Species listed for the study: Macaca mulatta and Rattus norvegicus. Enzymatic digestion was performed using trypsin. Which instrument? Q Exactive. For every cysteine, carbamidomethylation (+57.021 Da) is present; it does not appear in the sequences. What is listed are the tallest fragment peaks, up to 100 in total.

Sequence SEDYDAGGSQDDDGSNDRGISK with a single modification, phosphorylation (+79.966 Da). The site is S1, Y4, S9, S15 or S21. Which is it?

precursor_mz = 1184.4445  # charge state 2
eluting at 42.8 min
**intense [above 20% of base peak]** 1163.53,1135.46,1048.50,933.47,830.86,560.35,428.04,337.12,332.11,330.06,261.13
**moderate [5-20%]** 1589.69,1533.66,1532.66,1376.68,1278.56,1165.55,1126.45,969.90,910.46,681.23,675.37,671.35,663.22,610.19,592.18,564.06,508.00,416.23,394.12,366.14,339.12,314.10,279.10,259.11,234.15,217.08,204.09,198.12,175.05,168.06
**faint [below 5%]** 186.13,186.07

The location is S9: SEDYDAGGS(ph)QDDDGSNDRGISK. b5 at 610.19 and b6 at 681.23 can be matched with the modification on S9, but not with it on Y4. Putting the modification on S9 matches y9 at 933.47, y10 at 1048.50 and y11 at 1163.53; putting it on S15 does not. b2 at 217.08, b3 at 332.11 and b5 at 610.19 can be explained by S9 but not by S1.

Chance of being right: 99%
What each peak is:
  234.15 y2
  560.35 y5
  675.37 y6
  933.47 y9
  1048.50 y10
  1163.53 y11
  1278.56 y12
  217.08 b2
  332.11 b3
  610.19 b5
  681.23 b6
  1532.66 y15-H3PO4
  1589.69 y16-H3PO4
  830.86 y17-H3PO4²⁺
  969.90 y19-H3PO4²⁺
  314.10 b3-H2O
  592.18 b5-H2O
  663.22 b6-H2O
  1135.46 precursor-H3PO4²⁺
  279.10 internal DY
  394.12 internal DYD
  1533.66 y15-H3PO4 isotope